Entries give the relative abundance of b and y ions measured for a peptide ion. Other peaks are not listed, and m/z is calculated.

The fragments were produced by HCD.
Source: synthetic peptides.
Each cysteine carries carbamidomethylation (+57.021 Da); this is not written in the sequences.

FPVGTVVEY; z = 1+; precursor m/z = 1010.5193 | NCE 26
245.128 120 b2
311.124 50 y2
344.197 140 b3
401.218 80 b4
410.192 90 y3
502.266 270 b5
509.261 20 y4
601.334 999 b6
610.308 20 y5
667.330 110 y6
700.403 899 b7
766.398 40 y7
829.445 889 b8
863.451 170 y8

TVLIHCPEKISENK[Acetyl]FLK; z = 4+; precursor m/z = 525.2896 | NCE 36
147.113 280 y1
201.123 480 b2
260.197 170 y2
407.265 180 y3
557.956 599 y13+++
574.837 110 y9++
577.371 50 y4
595.650 90 y14+++
633.345 160 y15+++
687.885 290 y11++
691.414 190 y5
767.900 490 y12++
820.456 160 y6
836.430 400 y13++
907.488 999 y7
1020.572 320 y8
1148.667 50 y9
1374.763 260 y11

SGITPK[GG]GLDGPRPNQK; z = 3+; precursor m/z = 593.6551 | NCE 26
147.113 10 y1
258.145 100 b3
359.193 150 b4
398.725 120 y7++
541.291 50 y10++
647.349 10 b12++
662.360 50 y11++
698.383 10 b6
710.886 999 y12++
739.421 20 y6
752.897 30 b14++
761.410 509 y13++
796.442 50 y7
817.952 20 y14++
983.516 20 b9
1081.575 20 y10

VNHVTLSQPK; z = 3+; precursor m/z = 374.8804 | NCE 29
147.113 80 y1
214.119 10 b2
230.132 10 y4++
244.166 999 y2
276.150 50 b5++
286.674 10 y5++
351.178 529 b3
372.224 30 y3
450.246 110 b4
455.261 120 y8++
459.256 500 y4
512.283 190 y9++
551.294 150 b5
572.340 240 y5
664.378 10 b6
673.388 320 y6
772.456 230 y7

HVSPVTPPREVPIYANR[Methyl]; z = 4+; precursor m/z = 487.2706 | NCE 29
189.135 60 y1
237.135 250 b2
269.143 70 y4++
303.178 100 y2
311.171 70 b6++
324.167 90 b3
374.215 390 y3
410.231 30 y10+++
421.219 50 b4
432.907 20 b12+++
520.288 130 b5
537.278 759 y4
550.796 140 b10++
600.330 999 b11++
614.844 60 y10++
621.336 40 b6
648.857 50 b12++
650.362 70 y5
663.370 280 y11++
705.399 190 b13++
713.894 110 y12++
747.415 30 y6

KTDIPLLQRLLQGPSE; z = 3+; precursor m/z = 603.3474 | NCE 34
148.060 999 y1
173.092 20 b3++
230.150 80 b2
235.092 240 y2
278.160 50 b5++
332.145 599 y3
345.177 240 b3
389.167 739 y4
391.245 20 b7++
458.261 490 b4
517.225 130 y5
533.324 400 b9++
555.314 100 b5
589.866 380 b10++
630.309 30 y6
646.408 460 b11++
668.398 230 b6
675.891 30 y12++
710.438 549 b12++
738.948 729 b13++
743.393 30 y7
781.482 80 b7
830.991 160 b15++
899.495 50 y8
1027.553 50 y9
1140.637 30 y10
1291.810 30 b11

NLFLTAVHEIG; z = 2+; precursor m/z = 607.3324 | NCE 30
189.123 30 y2
228.134 999 b2
375.203 969 b3
455.225 569 y4
513.274 30 b9++
554.293 180 y5
625.330 190 y6
726.378 500 y7
839.462 589 y8
986.531 759 y9
1025.542 50 b9

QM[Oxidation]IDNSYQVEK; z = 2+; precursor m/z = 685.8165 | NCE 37
147.113 901 y1
276.101 536 b2
276.155 901 y2
375.224 999 y3
389.185 24 b3
503.282 487 y4
618.255 24 b5
666.346 366 y5
705.287 97 b6
753.378 414 y6
867.421 487 y7
982.448 658 y8
1095.532 366 y9

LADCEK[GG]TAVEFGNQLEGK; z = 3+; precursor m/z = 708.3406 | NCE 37
147.113 170 y1
185.128 539 b2
204.134 549 y2
300.155 200 b3
333.177 370 y3
446.261 490 y4
460.186 70 b4
574.320 130 y5
589.229 130 b5
688.362 200 y6
745.384 999 y7
831.367 170 b6
892.452 779 y8
932.414 70 b7
1003.451 310 b8
1021.495 500 y9
1120.563 140 y10
1191.600 140 y11
1292.648 140 y12

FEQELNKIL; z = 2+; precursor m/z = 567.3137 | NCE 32
132.102 470 y1
245.186 230 y2
277.118 999 b2
373.281 220 y3
405.177 380 b3
487.324 200 y4
534.219 559 b4
600.408 120 y5
647.304 390 b5
729.451 230 y6
761.346 280 b6
857.509 320 y7
889.441 330 b7
986.552 130 y8
1002.525 230 b8